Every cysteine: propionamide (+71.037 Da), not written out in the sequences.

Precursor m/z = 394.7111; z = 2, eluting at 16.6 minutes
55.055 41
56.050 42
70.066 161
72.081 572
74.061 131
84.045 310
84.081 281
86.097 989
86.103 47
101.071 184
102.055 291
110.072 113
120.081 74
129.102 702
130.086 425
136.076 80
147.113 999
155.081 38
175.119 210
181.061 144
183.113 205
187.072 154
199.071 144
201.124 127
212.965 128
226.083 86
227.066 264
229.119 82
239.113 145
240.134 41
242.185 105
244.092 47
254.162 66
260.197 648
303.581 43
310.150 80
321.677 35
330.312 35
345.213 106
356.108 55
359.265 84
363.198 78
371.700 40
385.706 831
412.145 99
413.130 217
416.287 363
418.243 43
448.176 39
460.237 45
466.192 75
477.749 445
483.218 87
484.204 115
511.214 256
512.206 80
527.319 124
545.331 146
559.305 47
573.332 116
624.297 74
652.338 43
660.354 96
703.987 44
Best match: QDEGVLK (near certain)
Modified residues: none | Elemental formula: C33H57N9O13 | Calculated mass: 787.4076 Da | Precursor mass error: +0.1 ppm | Explained intensity: 70% | Backbone bonds with an ion: 6 of 6 | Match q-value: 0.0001 | Precursor neutral mass: 787.408 Da | Order not fixed by the main ion series: none
Ions assigned: y_1 at 147.113 | y_2 at 260.197 | y_3 at 359.265 | y_4 at 416.287 | y_5 at 545.331 | y_6 at 660.354 | b_2 at 244.092 | y_1-H2O at 129.102 | y_1-NH3 at 130.086 | y_2-H2O at 242.185 | y_5-H2O at 527.319 | y_6-H2O²⁺ at 321.677 | b_2-H2O at 226.083 | b_2-NH3 at 227.066 | b_3-NH3 at 356.108 | b_4-H2O at 412.145 | b_4-NH3 at 413.130 | b_5-H2O at 511.214 | b_6-H2O at 624.297 | a_1 at 101.071 | precursor-H2O²⁺ at 385.706 | internal EG at 187.072 | V immonium at 72.081 | E-H2O immonium at 84.045 | K-NH3 immonium at 84.081 | L/I immonium at 86.097 | E immonium at 102.055

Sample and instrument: Origin (species): Bos taurus. The protein sample was treated with trypsin for digestion. Instrument = Q Exactive HF.